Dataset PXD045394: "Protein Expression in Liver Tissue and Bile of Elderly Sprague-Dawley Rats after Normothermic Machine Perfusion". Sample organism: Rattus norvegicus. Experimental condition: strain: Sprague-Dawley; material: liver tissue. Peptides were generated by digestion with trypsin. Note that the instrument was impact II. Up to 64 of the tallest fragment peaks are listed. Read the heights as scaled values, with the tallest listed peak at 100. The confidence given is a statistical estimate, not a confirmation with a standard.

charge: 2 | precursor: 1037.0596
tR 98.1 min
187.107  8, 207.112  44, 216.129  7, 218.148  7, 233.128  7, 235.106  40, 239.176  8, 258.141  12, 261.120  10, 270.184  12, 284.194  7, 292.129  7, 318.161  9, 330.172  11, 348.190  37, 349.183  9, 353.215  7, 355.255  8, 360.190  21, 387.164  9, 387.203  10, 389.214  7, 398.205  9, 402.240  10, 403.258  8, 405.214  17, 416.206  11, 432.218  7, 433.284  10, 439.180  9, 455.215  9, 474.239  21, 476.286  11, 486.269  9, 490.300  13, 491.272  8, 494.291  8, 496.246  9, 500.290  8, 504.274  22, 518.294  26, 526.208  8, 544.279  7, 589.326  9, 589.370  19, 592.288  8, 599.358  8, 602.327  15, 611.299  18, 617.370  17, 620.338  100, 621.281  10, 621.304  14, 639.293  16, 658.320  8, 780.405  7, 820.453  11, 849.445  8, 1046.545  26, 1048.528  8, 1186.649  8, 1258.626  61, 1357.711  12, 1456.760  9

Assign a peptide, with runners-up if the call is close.
SFLIGVVVPDPESLPSFAAK - 0.98

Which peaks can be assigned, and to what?
207.112 a2 | 218.148 y2 | 235.106 b2 | 284.194 internal LIG | 348.190 b3 | 439.180 internal PDPE | 490.300 a5 | 500.290 b5-H2O | 518.294 b5 | 526.208 internal PDPES | 599.358 b6-H2O | 602.327 y6-H2O | 611.299 internal PESLPS | 620.338 y6 | 621.304 y12-NH3++ | 639.293 internal PDPESL | 820.453 y8 | 1046.545 y10 | 1258.626 y12 | 1456.760 y14

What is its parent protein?
Long-chain-fatty-acid--CoA ligase 5 (Acsl5, O88813), residues 580 to 599.

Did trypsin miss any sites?
No missed cleavages.

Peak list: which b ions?
b2, b3 and b5.